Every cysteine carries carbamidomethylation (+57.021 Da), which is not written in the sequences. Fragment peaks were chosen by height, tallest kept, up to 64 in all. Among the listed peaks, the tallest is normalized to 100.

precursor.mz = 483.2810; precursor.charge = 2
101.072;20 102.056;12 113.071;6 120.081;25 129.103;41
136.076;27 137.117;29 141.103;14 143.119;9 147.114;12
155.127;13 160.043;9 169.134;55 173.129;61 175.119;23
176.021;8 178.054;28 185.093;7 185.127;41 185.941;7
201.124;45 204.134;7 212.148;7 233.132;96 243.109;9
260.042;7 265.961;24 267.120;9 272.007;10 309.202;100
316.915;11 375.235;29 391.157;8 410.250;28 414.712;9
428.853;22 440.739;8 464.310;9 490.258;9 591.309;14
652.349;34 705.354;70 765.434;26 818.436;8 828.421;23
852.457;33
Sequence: ISINQTPGK[+8.0142] [high]
Elemental formula: C35[13C]6H72N10[15N]2O14
Theoretical neutral mass: 964.5433 Da
Precursor error: +4.3 ppm
Backbone bonds with an ion: 7 of 8
Observed mass: 964.547 Da
Residues the ladder does not order: N4-Q5
Labelled peaks:
101.072;20[imm. Q] 102.056;12[unassigned] 113.071;6[unassigned] 120.081;25[unassigned] 129.103;41[unassigned]
136.076;27[unassigned] 137.117;29[y1-H2O] 141.103;14[unassigned] 143.119;9[unassigned] 147.114;12[unassigned]
155.127;13[y1] 160.043;9[unassigned] 169.134;55[unassigned] 173.129;61[a2] 175.119;23[unassigned]
176.021;8[unassigned] 178.054;28[unassigned] 185.093;7[unassigned] 185.127;41[unassigned] 185.941;7[unassigned]
201.124;45[b2] 204.134;7[unassigned] 212.148;7[y2] 233.132;96[unassigned] 243.109;9[unassigned]
260.042;7[unassigned] 265.961;24[unassigned] 267.120;9[unassigned] 272.007;10[unassigned] 309.202;100[y3]
316.915;11[unassigned] 375.235;29[unassigned] 391.157;8[unassigned] 410.250;28[y4] 414.712;9[unassigned]
428.853;22[unassigned] 440.739;8[unassigned] 464.310;9[unassigned] 490.258;9[unassigned] 591.309;14[unassigned]
652.349;34[y6] 705.354;70[unassigned] 765.434;26[y7] 818.436;8[unassigned] 828.421;23[unassigned]
852.457;33[y8]

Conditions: Sample conditions: organism: Homo sapiens; hepatitis C virus; strain: Huh7.5; material: cell lysate streptavidin pull-down; extract: biotinylated proteins, streptavidin enrichment, in-gel trypsin digest. Enzyme used for proteolysis: trypsin. Mass spectrometer: Q Exactive. Fragmentation method: HCD.